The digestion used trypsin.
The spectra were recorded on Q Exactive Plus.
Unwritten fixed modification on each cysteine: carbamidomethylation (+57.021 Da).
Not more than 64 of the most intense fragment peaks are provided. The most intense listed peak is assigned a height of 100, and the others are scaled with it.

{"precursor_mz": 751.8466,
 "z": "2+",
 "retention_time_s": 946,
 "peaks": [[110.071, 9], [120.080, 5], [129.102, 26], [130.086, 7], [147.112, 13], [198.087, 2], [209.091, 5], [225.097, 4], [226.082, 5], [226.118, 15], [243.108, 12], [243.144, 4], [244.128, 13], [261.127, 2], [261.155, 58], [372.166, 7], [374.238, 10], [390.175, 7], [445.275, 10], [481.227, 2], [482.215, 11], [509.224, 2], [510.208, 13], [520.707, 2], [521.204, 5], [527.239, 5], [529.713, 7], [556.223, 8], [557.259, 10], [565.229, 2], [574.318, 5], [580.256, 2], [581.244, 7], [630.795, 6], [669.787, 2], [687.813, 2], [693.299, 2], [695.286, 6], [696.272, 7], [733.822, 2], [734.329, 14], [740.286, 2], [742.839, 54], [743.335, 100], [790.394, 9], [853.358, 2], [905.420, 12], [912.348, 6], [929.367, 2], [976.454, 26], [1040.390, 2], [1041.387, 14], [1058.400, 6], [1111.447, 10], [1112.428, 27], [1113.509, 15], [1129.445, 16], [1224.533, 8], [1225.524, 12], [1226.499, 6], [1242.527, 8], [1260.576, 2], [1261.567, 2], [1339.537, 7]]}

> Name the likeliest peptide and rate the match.
QNFHADSEEAINK [99%]

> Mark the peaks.
- 110.07: H immonium
- 120.08: F immonium
- 129.10: y1-H2O+
- 130.09: y1-NH3+
- 147.11: y1+
- 225.10: b2-H2O+
- 226.08: b2-NH3+
- 243.11: b2+
- 243.14: y2-H2O+
- 244.13: y2-NH3+
- 261.16: y2+
- 372.17: b3-H2O+
- 374.24: y3+
- 390.18: b3+
- 445.28: y4+
- 509.22: b4-H2O+
- 510.21: b4-NH3+
- 520.71: b9-H2O++
- 521.20: b9-NH3++
- 527.24: b4+
- 529.71: b9++
- 556.22: b10-H2O++
- 557.26: y10++
- 565.23: b10++
- 574.32: y5+
- 580.26: b5-H2O+
- 581.24: b5-NH3+
- 630.80: y11++
- 669.79: b12-H2O++
- 687.81: y12++
- 695.29: b6-H2O+
- 696.27: b6-NH3+
- 742.84: parent-H2O++
- 743.34: parent-NH3++
- 790.39: y7+
- 905.42: y8+
- 912.35: b8-NH3+
- 929.37: b8+
- 976.45: y9+
- 1040.39: b9-H2O+
- 1041.39: b9-NH3+
- 1058.40: b9+
- 1111.45: b10-H2O+
- 1112.43: b10-NH3+
- 1113.51: y10+
- 1129.45: b10+
- 1224.53: b11-H2O+
- 1225.52: b11-NH3+
- 1242.53: b11+
- 1260.58: y11+
- 1339.54: b12-NH3+

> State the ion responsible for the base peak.
m/z 743.335 is assigned as parent-NH3++, that is, the whole peptide after loss of ammonia.

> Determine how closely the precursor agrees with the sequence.
The calculated m/z equals 751.8471; accordingly, the error equals -0.7 ppm.

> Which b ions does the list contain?
b2, b3, b4, b8, b9, b10 and b11.